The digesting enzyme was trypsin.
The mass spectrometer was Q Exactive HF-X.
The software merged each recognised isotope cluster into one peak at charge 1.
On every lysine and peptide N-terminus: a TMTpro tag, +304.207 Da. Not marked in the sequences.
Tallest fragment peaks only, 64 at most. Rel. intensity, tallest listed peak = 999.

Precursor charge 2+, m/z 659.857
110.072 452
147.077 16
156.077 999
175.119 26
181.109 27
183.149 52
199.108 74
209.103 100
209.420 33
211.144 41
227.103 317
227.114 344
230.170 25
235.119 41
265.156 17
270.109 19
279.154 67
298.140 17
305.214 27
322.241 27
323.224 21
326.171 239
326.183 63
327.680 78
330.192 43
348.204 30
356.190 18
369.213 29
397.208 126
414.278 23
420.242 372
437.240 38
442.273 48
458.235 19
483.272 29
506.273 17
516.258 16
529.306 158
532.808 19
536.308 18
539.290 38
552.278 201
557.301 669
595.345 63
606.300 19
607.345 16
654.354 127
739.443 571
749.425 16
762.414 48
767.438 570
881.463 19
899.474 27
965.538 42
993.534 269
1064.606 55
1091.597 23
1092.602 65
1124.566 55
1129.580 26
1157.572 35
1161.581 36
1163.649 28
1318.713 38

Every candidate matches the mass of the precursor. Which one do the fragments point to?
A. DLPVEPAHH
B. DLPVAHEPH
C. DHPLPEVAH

Result: C, DHPLPEVAH. Looking at matched b and y ions, we get 4 for A, 4 for B and 13 for C.

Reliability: 99%
Marked peaks: 156.08 -> y1 | 227.11 -> y2 | 326.18 -> y3 | 552.28 -> y5 | 762.41 -> y7 | 899.47 -> y8 | 420.24 -> b1 | 557.30 -> b2 | 654.35 -> b3 | 767.44 -> b4 | 993.53 -> b6 | 1092.60 -> b7 | 1163.65 -> b8 | 209.10 -> y2-H2O | 881.46 -> y8-H2O | 539.29 -> b2-H2O | 749.43 -> b4-H2O | 529.31 -> a2 | 739.44 -> a4 | 965.54 -> a6 | 1064.61 -> a7 | 1318.71 -> prec | 183.15 -> int. PL-CO | 199.11 -> int. PE-CO | 211.14 -> int. PL | 227.10 -> int. PE | 235.12 -> int. HP | 326.17 -> int. PEV | 348.20 -> int. HPL | 397.21 -> int. PEVA | 437.24 -> int. PLPE | 536.31 -> int. PLPEV | 607.35 -> int. PLPEVA | 110.07 -> immonium H | 305.21 -> tag ion